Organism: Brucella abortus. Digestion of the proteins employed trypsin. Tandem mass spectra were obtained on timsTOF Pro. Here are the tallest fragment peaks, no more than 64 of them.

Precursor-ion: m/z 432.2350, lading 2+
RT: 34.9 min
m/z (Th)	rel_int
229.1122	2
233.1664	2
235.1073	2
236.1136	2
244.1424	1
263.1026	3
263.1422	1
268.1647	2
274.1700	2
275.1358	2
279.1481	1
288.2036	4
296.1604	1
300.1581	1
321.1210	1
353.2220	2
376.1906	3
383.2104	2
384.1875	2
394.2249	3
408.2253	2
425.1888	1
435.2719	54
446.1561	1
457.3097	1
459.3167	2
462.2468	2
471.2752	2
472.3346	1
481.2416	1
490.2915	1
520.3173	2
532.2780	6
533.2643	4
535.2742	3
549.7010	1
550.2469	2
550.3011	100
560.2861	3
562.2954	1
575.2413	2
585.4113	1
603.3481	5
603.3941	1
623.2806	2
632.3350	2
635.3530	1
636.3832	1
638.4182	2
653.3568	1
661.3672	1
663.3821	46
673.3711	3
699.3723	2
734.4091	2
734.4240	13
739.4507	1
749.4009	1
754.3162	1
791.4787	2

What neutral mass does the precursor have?
M = (m/z − 1.00728) × 2 = 862.455 Da.

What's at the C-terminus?
Residue: arginine (R).

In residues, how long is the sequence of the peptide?
7 amino acid residues.

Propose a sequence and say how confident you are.
1. EAIDFLR [fairly confident]

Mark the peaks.
235.1073 → DF-CO internal
263.1026 → DF internal
288.2036 → y2
296.1604 → b3-H2O
300.1581 → AID internal
376.1906 → IDF internal
435.2719 → y3
533.2643 → y4-NH3
550.3011 → y4
663.3821 → y5
734.4240 → y6

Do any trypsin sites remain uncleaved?
None.

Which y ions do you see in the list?
y2, y3, y4, y5 and y6.

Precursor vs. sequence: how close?
Using the theoretical m/z of 432.2347, one obtains an error of +0.7 ppm.

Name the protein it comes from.
Bifunctional protein PutA (BruAb2_0509, Q578K6), residues 668 to 674; the same sequence is also encoded elsewhere (other genes: 1).